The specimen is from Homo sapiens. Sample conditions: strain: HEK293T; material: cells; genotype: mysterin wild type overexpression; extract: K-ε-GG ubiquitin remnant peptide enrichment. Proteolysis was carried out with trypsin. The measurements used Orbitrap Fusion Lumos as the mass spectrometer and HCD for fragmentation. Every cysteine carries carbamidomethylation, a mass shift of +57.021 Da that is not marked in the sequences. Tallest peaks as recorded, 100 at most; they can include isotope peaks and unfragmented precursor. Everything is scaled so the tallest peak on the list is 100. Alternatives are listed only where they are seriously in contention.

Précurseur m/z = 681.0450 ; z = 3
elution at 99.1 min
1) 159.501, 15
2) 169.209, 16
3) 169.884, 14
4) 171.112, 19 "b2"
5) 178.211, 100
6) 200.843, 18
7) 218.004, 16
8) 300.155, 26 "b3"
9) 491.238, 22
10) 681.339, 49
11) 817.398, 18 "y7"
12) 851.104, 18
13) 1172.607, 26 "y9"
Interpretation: VAEITELILK(gg)ALENDQK (highly likely, 90%)
Molecular formula: C89H153N23O31 | Matched intensity: 25% | Backbone bonds with an ion: 4 of 16 | Precursor neutral mass: 2040.113 Da | Stretches of unproven order: V1-A2, I4-I8, L9-K10, A11-K17